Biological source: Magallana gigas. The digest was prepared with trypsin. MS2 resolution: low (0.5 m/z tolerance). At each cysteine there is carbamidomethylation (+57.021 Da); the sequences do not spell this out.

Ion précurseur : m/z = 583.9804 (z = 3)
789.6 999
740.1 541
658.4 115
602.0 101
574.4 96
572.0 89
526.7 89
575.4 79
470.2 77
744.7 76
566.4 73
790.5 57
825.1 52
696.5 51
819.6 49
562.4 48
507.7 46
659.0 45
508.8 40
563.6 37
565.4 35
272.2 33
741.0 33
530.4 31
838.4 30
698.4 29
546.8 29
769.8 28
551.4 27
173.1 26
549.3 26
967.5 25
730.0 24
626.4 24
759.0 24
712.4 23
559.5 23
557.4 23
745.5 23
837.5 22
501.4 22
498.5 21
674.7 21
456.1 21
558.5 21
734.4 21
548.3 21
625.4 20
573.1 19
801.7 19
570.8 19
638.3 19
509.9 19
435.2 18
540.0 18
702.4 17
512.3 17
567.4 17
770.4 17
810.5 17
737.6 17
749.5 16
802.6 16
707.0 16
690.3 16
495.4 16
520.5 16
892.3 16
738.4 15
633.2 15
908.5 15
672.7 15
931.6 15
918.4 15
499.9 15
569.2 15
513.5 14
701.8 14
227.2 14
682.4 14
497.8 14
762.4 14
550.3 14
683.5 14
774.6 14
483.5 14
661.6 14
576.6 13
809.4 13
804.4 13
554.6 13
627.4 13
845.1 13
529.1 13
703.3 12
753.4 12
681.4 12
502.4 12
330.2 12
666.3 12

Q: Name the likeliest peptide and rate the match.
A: TAVYLAAEEDKLDALK
Confidence in the match: 99%

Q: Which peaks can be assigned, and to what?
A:
173.1: b2
272.2: b3
526.7: y14^3
548.3: b5
559.5: y5
566.4: y10^2
602.0: y11^2
658.4: y12^2
740.1: y13^2
789.6: y14^2
819.6: b8
825.1: y15^2

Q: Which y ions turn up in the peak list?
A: y5, y10, y11, y12, y13, y14 and y15.

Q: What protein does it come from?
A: Ion transport domain-containing protein (A0A8W8JLH0), residues 461 to 476 (shared; other genes: 1).

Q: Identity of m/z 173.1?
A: That peak, m/z 173.1, is b2: the first 2 residues (TA), charge 1+.

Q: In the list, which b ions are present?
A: b2, b3, b5 and b8.